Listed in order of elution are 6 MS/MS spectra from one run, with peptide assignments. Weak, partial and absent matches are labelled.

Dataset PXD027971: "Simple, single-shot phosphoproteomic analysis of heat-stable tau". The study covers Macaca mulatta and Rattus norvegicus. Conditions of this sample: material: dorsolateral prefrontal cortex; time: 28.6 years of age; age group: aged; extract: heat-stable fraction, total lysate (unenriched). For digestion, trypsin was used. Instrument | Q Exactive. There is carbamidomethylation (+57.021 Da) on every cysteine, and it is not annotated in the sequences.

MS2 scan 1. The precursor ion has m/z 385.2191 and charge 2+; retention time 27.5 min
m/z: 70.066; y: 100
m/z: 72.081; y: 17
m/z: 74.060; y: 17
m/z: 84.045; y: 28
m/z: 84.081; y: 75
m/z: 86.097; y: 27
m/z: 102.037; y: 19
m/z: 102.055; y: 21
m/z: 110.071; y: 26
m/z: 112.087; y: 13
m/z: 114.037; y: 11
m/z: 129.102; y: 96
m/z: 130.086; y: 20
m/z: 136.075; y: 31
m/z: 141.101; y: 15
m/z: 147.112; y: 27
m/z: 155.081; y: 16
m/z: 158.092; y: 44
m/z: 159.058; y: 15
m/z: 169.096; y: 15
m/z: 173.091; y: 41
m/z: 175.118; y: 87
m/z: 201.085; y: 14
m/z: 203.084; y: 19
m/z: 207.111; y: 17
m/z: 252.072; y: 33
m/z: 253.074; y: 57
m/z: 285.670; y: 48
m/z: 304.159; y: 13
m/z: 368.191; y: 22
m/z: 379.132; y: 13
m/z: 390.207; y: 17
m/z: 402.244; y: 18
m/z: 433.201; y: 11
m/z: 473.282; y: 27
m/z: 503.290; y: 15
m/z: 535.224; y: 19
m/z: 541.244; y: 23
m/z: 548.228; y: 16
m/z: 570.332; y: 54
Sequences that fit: no reliable match

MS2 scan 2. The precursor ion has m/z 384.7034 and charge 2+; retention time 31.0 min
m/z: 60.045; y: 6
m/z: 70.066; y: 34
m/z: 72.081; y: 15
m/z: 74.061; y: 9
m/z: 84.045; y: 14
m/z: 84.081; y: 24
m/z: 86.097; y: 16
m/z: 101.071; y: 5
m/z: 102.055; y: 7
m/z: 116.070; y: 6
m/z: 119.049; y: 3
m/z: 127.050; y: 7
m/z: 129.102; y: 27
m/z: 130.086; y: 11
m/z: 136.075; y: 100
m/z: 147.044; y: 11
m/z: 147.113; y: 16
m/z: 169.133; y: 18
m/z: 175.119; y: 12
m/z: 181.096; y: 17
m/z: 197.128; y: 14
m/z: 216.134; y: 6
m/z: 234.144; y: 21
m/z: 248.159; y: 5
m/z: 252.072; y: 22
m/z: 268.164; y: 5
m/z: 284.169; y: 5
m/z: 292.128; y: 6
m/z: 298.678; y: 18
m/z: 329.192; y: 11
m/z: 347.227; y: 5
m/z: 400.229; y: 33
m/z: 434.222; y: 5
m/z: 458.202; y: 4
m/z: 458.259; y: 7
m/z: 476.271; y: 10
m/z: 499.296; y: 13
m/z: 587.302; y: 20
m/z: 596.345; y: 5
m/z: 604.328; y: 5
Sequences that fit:
1. GDPVAPGR, 0.90
Intensity explained: 25% | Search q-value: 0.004 | Protein: G protein-regulated inducer of neurite outgrowth 1 (GPRIN1, H9FPJ5)
What each peak is: 175.119 -> y1 | 329.192 -> y3 | 400.229 -> y4 | 499.296 -> y5 | 596.345 -> y6 | 298.678 -> y6^2 | 268.164 -> int. PVA | 70.066 -> imm. P | 72.081 -> imm. V

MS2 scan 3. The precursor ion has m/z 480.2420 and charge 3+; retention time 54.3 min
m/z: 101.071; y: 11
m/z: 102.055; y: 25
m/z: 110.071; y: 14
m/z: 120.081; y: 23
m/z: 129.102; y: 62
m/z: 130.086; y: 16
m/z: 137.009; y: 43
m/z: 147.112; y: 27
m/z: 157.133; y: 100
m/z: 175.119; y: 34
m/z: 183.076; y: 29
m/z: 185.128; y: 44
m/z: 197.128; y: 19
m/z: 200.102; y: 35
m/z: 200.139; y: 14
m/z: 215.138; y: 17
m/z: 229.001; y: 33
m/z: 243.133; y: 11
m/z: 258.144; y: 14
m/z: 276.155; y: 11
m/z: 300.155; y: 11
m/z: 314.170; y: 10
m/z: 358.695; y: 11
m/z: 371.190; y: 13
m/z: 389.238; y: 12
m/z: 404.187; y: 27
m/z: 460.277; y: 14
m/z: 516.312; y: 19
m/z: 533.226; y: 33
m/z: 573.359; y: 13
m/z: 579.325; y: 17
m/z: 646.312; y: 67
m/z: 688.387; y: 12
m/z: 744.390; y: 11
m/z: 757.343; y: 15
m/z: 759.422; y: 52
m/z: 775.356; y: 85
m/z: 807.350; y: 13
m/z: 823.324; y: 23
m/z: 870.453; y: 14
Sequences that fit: no peptide assigned

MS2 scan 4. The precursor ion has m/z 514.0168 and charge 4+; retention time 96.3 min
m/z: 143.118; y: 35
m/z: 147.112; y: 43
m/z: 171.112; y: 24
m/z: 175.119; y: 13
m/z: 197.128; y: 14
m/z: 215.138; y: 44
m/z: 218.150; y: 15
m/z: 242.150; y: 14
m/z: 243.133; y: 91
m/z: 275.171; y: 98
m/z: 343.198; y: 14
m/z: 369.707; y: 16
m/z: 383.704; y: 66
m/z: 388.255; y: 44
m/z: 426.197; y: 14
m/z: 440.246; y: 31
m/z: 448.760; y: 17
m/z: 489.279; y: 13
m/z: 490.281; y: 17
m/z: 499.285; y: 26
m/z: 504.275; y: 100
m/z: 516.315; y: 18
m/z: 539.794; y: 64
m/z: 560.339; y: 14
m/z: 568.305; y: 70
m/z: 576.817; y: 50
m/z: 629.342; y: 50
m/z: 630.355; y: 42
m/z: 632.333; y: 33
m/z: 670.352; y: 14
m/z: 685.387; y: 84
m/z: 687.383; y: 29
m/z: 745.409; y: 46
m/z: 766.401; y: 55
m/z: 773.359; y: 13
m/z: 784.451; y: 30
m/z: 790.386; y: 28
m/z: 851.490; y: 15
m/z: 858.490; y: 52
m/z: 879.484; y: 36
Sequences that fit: no peptide assigned

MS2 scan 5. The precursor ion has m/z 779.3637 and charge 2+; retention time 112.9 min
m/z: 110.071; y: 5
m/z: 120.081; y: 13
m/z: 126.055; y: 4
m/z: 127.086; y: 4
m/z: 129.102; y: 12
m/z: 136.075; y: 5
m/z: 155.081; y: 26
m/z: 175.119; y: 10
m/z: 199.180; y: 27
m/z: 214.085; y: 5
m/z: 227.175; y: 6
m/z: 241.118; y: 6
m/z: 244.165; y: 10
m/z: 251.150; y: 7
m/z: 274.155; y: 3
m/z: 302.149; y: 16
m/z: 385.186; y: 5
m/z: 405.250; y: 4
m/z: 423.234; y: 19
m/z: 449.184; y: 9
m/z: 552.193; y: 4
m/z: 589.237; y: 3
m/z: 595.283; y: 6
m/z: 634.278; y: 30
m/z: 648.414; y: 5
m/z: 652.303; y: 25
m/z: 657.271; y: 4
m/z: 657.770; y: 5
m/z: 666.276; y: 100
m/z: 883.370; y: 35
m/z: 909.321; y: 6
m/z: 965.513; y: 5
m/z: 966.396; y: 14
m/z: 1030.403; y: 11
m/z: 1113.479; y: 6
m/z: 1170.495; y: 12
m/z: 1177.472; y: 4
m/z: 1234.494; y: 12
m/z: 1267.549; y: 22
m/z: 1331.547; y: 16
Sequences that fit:
1. LLPGHNNCNPLT(ph)K, 0.35
What each peak is: 652.303 -> y5 | 1177.472 -> y9 | 589.237 -> y9^2 | 1234.494 -> y10 | 1331.547 -> y11 | 666.276 -> y11^2 | 227.175 -> b2 | 129.102 -> y1-18 | 657.271 -> y11-18^2 | 657.770 -> y11-17^2 | 199.180 -> a2 | 110.071 -> imm. H

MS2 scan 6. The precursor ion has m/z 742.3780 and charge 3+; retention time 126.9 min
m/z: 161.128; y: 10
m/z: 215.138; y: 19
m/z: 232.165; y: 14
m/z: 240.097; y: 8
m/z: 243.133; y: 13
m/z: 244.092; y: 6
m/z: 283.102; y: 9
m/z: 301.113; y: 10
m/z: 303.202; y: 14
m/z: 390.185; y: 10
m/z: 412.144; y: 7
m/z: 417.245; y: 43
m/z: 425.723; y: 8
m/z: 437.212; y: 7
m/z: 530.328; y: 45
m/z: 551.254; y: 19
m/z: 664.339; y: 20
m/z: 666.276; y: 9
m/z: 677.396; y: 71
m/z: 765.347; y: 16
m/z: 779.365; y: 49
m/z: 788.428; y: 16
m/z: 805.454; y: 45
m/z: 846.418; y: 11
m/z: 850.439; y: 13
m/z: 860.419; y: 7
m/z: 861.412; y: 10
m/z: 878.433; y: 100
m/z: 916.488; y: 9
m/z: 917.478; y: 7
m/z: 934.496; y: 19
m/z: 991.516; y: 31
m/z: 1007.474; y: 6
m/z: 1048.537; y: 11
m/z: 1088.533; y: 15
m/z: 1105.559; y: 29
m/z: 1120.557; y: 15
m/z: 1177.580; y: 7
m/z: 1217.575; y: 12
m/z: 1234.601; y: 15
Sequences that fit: no reliable match